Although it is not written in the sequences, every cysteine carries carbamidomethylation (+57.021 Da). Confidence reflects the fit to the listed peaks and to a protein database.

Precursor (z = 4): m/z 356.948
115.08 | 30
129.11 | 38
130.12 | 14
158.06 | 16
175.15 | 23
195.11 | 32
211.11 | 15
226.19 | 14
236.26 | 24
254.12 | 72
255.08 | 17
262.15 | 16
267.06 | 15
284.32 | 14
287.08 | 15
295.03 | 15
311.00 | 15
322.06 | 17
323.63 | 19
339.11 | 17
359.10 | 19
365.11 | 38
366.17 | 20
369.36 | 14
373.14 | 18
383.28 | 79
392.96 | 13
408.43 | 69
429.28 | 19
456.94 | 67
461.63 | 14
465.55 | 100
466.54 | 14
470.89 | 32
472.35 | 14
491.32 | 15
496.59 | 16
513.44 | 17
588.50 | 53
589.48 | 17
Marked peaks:
465.55: y9 2+
383.28: b3
254.12: b2
408.43: y8 2+
588.50: y6
365.11: b10 3+ or b3-H2O
129.11: a1
236.26: b2-H2O
175.15: y1
373.14: y7 2+ or y4-NH3
589.48: y6 M+1
262.15: y2
295.03: y6 2+
491.32: y5
226.19: a2
Candidates, best first:
- RPELNARPTGASR [99%]
Modifications: none | Elemental formula: C58H101N23O19 | Theoretical neutral mass: 1423.7644 Da | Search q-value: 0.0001

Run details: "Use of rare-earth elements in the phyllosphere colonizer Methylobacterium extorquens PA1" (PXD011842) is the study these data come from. The sample was prepared from Methylorubrum extorquens PA1. Experimental condition: strain: PA1; material: bacterial cells. enzyme=trypsin. Instrument: Orbitrap Fusion; fragmentation: HCD. Fragment m/z values are accurate only to about 0.5.